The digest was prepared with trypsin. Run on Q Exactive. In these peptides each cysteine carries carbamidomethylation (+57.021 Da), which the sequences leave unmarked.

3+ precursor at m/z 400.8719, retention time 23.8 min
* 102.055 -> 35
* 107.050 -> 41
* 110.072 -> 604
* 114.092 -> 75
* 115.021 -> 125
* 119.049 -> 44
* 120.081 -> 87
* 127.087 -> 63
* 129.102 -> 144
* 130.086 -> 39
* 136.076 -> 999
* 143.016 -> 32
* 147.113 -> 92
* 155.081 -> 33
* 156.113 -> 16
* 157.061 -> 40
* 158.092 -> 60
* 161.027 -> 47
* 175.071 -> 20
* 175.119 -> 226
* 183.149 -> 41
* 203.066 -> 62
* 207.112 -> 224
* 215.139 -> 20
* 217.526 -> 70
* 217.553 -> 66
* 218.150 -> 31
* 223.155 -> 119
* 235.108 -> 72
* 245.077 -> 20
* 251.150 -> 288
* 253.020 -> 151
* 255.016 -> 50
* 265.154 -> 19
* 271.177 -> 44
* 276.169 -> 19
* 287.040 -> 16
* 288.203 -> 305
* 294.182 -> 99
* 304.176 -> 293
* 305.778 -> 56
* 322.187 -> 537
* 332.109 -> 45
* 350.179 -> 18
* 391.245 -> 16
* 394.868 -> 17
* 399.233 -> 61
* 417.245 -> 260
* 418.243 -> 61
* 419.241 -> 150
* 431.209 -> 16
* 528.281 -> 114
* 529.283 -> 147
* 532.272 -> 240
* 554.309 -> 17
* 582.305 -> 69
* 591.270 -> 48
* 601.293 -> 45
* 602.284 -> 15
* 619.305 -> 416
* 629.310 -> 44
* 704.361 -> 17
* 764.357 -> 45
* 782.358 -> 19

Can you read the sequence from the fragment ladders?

Taking the precursor at m/z 400.8719 with its charge of 3+, we get a neutral mass of 1199.594 Da.

From a start of water plus a proton (19.018), the y ions read from the C-terminal end:
y1 175.119: +156.101 = R
y2 288.203: +113.084 = L/I
y3 417.245: +129.042 = E
y4 532.272: +115.027 = D
y5 619.305: +87.033 = S
Remaining mass between the last y ion and MH+: 581.30 = a gap that this step does not resolve

b ladder, starting at 1.007 for a proton, read from the N-terminus:
b2 251.150: +250.143 = a mass that would fit H + L/I
b3 322.187: +71.037 = A
b4 419.241: +97.054 = P
b5 582.305: +163.064 = Y

Combined: <gap 250.143>APYSDELR. These steps give only the mass of each gap. L = Leu or Ile.

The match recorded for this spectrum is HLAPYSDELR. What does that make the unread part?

250.143: HL, 250.143 by calculation
Whole peptide: calculated 1199.593 Da, measured 1199.594.

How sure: firm
Explained peaks:
136.076: imm(Y)
110.072: imm(H)
322.187: b3
619.305: y5
288.203: y2
304.176: b3-H2O
251.150: b2
417.245: y3
532.272: y4
175.119: y1
419.241: b4
223.155: a2
582.305: b5
203.066: int. SD
399.233: y3-H2O
158.092: y1-NH3
332.109: int. SDE
601.293: y5-H2O
764.357: y6-H2O
271.177: y2-NH3
102.055: imm(E)
175.071: int. SD-CO
245.077: int. DE
394.868: precursor-H2O³⁺
554.309: a5
391.245: a4
431.209: y7-H2O²⁺
602.284: y5-NH3